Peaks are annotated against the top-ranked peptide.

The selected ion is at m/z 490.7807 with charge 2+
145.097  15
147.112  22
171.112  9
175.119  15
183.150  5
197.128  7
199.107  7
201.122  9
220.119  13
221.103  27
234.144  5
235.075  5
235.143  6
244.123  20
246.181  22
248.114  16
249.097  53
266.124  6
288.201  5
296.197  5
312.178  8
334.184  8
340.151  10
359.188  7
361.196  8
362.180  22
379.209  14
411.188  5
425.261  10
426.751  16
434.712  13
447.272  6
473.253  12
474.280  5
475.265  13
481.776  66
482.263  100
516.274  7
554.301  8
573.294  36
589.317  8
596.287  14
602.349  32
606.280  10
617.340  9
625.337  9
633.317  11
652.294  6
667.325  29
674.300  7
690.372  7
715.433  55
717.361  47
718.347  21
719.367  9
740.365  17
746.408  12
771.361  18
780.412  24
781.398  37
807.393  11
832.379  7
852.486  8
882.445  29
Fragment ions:
147.11,y1 +K
246.18,y2 +V
602.35,y5 +INE
715.43,y6 +L
852.49,y7 +H
426.75,y7^2
266.12,b2 +QH
379.21,b3 +L
248.11,b2-H2O
249.10,b2-NH3
361.20,b3-H2O
362.18,b3-NH3
474.28,b4-H2O
475.27,b4-NH3
717.36,b6-H2O
718.35,b6-NH3
359.19,b6-H2O^2
481.78,p-H2O^2
482.26,p-NH3^2
Likeliest peptide: QHLINEVK
Confidence: tentative
Close rivals: QHLLNEVK (tentative)
Precursor neutral mass: 979.547 Da
Probably co-isolated: QLDAEIHR, charge 2, m/z 491.26; its peaks: y1 175.12, y2 312.18, y3 425.26, y4 554.30, y5 625.34, y6 740.37, b7 807.39

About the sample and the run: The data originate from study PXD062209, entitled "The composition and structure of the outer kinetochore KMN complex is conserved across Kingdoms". Species: Arabidopsis thaliana. Sample conditions: material: cell suspension culture; extract: GSrhino affinity purification, on-bead digest. The digestion used trypsin. Spectra from Q Exactive.